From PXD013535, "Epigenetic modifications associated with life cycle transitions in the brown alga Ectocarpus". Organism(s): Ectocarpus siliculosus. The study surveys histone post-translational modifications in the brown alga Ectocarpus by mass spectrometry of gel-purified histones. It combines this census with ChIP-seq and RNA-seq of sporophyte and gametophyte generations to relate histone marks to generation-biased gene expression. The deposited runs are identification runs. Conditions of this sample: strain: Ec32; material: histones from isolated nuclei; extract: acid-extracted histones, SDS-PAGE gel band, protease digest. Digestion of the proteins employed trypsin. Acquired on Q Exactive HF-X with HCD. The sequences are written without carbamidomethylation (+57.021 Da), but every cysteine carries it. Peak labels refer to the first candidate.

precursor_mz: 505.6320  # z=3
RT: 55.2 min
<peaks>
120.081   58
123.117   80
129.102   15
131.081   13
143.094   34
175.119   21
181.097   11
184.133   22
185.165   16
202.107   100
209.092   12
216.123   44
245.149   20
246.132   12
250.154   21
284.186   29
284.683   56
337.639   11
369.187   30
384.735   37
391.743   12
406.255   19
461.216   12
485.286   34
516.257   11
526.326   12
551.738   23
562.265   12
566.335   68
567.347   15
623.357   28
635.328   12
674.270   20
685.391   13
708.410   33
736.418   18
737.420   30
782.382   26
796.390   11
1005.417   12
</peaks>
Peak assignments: {"175.119": "y1", "566.335": "y10^2", "623.357": "y11^2", "708.410": "y13^2", "129.102": "a2"}
Candidates:
- VGLNPVVTYGALRR (prob. 90%)
Chemical formula: C68H115N21O18
Calculated mass: 1513.8729 Da
Explained intensity: 15%
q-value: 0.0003
Stretches of unproven order: G2-L3, P5-R13